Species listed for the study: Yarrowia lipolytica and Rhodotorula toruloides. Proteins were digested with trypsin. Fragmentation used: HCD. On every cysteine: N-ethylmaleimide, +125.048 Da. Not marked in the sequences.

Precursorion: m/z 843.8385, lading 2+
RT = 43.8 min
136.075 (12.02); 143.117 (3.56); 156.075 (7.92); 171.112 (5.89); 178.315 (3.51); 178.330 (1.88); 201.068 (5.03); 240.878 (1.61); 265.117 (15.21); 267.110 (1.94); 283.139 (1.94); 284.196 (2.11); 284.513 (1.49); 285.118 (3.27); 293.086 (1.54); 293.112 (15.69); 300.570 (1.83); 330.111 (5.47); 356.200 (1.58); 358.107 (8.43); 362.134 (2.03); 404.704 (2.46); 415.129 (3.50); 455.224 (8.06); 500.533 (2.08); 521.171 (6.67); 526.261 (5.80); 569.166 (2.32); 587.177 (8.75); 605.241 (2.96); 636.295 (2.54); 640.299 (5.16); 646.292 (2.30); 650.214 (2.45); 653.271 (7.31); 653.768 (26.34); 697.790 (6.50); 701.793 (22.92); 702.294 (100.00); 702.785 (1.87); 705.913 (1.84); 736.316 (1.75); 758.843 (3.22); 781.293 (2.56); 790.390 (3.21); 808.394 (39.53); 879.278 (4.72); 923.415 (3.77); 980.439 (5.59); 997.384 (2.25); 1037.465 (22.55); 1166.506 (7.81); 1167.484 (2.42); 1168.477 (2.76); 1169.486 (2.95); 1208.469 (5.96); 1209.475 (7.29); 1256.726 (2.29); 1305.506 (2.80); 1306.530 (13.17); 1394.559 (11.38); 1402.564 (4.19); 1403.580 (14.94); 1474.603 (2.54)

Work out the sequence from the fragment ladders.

The 2+ precursor at m/z 843.8385 corresponds to a neutral mass of 1685.662 Da.

Reading the y ions from the C-terminus, with water plus a proton (19.018) as the start:
y1 156.075: +137.057 = H
y2 285.118: +129.043 = E
y4 455.224: +170.106 = maybe A + V, or G + L/I; order not shown
y5 526.261: +71.037 = A
y6 640.299: +114.038 = N
y8 808.394: +168.095 = maybe A + P; order not shown
y9 923.415: +115.021 = D
y10 980.439: +57.024 = G
y11 1037.465: +57.026 = G
y12 1166.506: +129.041 = E
y13 1394.559: +228.053 = C(+125.05)
Remaining mass between the last y ion and MH+: 292.11 = maybe E + Y; order not shown

Series: b; read from: N-terminus; start: a proton (1.007):
b2 293.112: +292.105 = maybe E + Y; order not shown
b3 521.171: +228.059 = C(+125.05)
b4 650.214: +129.043 = E
b 879.278: +229.064 = maybe D + N; order not shown
b 1402.564: +523.286 = residues not identified by this step
Delta (MH+ - H2O - last b): 266.10 = maybe E + H; order not shown

Reading, N- to C-terminus: [gap 292.105]CEGGD[gap 168.095]NA[gap 170.106]EH (unresolved stretches are given as masses).

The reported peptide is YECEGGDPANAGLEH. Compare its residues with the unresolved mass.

- YE: calculated 292.106, observed 292.105
- PA: calculated 168.090, observed 168.095
- GL: calculated 170.106, observed 170.106
Total: 1685.663 Da calculated, 1685.662 Da from the precursor.

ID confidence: very strong
Interpreted peaks:
  136.075 imm Y
  156.075 y1
  265.117 a2
  267.110 y2-18
  283.139 int(PAN)
  285.118 y2
  293.112 b2
  404.704 y8(2+)
  415.129 int(CEG)
  455.224 y4
  521.171 b3
  526.261 y5
  640.299 y6
  650.214 b4
  697.790 y13(2+)
  790.390 y8-18
  808.394 y8
  879.278 b7
  923.415 y9
  980.439 y10
  1037.465 y11
  1166.506 y12
  1394.559 y13
  1402.564 b13